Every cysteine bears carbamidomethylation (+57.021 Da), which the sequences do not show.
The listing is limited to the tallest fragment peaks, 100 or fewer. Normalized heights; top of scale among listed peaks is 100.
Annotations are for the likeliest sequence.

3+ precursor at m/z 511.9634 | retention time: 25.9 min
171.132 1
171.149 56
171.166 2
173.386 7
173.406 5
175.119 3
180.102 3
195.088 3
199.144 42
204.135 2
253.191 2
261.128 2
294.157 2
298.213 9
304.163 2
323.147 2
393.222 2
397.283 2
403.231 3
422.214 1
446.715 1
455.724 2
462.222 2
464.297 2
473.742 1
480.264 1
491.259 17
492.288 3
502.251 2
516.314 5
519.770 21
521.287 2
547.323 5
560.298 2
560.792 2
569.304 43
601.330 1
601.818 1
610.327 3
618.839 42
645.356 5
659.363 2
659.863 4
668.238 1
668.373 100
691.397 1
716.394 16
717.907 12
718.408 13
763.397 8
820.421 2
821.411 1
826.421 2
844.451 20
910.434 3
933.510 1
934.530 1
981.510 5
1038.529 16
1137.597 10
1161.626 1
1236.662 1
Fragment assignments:
ion	m/z
a2	171.149
y1	175.119
GH internal	195.088
b2	199.144
VGH internal	294.157
b3	298.213
y2	304.163
GHQ internal	323.147
VVGH internal	393.222
b4	397.283
y3	403.231
VGHQ internal	422.214
y8(2+)	491.259
y4	516.314
y9(2+)	519.770
y10-H2O(2+)	560.298
y10-NH3(2+)	560.792
y10(2+)	569.304
y11-NH3(2+)	610.327
y11(2+)	618.839
y5	645.356
y12-H2O(2+)	659.363
y12-NH3(2+)	659.863
y12(2+)	668.373
y6	716.394
y13(2+)	717.907
y13(2+) isotope	718.408
y7	844.451
y8	981.510
y9	1038.529
y10	1137.597
y11	1236.662
First choice: VVVVVGHQAELVER
Reliability: very strong
Mods: none | Monoisotopic mass: 1532.8675 Da | Error: +0.6 ppm | Share of listed intensity explained: 87% | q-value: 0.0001 | Protein: Bifunctional protein GlmU (glmU2, A0A0D8FUV3) | Taxon: Ferrimicrobium acidiphilum | Observed mass: 1532.868 Da

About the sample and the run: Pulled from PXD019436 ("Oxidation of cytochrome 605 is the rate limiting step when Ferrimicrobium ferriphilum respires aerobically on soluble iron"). The origin of the sample is Ferrimicrobium acidiphilum DSM 19497. The sample: run type: fraction series; strain: DSM 19497; material: cells; fraction: basic reverse phase fraction 09. The peptides come from proteins digested with trypsin. Acquisition: HCD on Orbitrap Fusion.